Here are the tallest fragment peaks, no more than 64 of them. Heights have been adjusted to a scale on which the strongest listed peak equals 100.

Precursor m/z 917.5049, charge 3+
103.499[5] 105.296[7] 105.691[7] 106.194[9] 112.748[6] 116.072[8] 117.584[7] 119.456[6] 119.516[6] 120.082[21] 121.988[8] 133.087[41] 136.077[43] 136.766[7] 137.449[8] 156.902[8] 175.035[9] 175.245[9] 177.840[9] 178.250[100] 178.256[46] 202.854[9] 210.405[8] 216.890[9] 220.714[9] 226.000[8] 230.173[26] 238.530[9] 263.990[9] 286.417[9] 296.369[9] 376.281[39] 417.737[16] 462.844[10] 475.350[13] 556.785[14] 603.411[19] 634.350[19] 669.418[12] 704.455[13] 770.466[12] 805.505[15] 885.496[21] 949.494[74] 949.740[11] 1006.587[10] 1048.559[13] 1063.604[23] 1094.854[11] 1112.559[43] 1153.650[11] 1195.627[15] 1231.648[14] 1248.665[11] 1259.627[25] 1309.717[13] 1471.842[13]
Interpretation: (tmt)-GISM(ox)VTDYFLITTGNSTTQVK(tmt), near certain, 99%
Mods: a TMT 6/10/11-plex tag on the N-terminus, oxidation on M4 and a TMT 6/10/11-plex tag on K21
Calculated monoisotopic mass: 2749.4614 Da
Precursor mass error: +11.4 ppm
Intensity explained: 48%
Bond coverage: 11 of 20
Source protein: Ribosomal silencing factor RsfS (rsfS, B8FUR4)
Precursor neutral mass: 2749.493 Da
Order not shown by the fragments: G1-M4, V5-D7, L10-T13, N15-S16
Peak annotations: 949.494 [b7] | 136.077 [Imm-Y] | 1112.559 [b8] | 376.281 [y1] | 230.173 [intact tag] | 1259.627 [b9] | 1063.604 [y8] | 885.496 [b7-CH4SO] | 120.082 [Imm-F] | 634.350 [b4] | 603.411 [y3] | 1195.627 [b9-CH4SO] | 805.505 [y5] | 704.455 [y4] | 1048.559 [b8-CH4SO] | 475.350 [y2] | 770.466 [b6-CH4SO] | 669.418 [b5-CH4SO] | 1248.665 [y10-NH3] | 1006.587 [y7]

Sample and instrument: Organism(s): Desulfitobacterium hafniense DCB-2. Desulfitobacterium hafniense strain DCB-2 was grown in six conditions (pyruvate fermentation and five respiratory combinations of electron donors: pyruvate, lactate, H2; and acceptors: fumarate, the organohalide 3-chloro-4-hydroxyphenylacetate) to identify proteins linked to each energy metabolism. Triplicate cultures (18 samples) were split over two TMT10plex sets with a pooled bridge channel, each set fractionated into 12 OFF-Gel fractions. Conditions of this sample: strain: DCB-2; material: cells; extract: OFF-Gel peptide fraction; fraction: 05. The proteins had been digested by trypsin. Acquisition: HCD on Orbitrap Fusion Lumos.